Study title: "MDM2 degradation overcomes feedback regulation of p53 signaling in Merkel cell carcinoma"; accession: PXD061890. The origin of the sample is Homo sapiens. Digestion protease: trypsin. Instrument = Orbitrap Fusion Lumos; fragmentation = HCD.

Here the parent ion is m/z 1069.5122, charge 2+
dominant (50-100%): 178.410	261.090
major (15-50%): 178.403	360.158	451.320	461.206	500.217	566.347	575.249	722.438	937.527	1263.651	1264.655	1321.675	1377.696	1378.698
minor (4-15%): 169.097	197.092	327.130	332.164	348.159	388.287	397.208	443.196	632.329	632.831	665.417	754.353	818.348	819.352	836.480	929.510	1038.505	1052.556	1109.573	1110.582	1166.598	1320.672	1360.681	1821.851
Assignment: (ac)-AM(ox)VTGGWGGPGGDTNGVDK(tmtpro)
Confidence in the match: almost certain, 99%
Modifications: acetylation on the N-terminus, oxidation on M2 and a TMTpro tag on K19 | Molecular formula: C84[13C]7H141N23[15N]2O32S | Cleavages seen: 16 of 18 | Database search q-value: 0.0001 | Observed mass: 2137.010 Da | Order taken from the database: A1-M2
Interpreted peaks: b(2)-64 = 197.09, b(2) = 261.09, int. PGGD = 327.13, a(3) = 332.16, int. M(ox)VT = 348.16, b(3) = 360.16, b(4)-64 = 397.21, b(4)-18 = 443.20, y(1) = 451.32, b(4) = 461.21, b(5)-18 = 500.22, y(2) = 566.35, b(6) = 575.25, y(10)^2 = 632.33, y(10)^2+i = 632.83, y(3) = 665.42, y(4) = 722.44, b(8)-64 = 754.35, b(8) = 818.35, y(5) = 836.48, y(6) = 937.53, y(7) = 1052.56, y(8) = 1109.57, y(8)+i = 1110.58, y(9) = 1166.60, y(10) = 1263.65, y(10)+i = 1264.66, y(11) = 1320.67, y(11)+i = 1321.68, y(12) = 1377.70, y(12)+i = 1378.70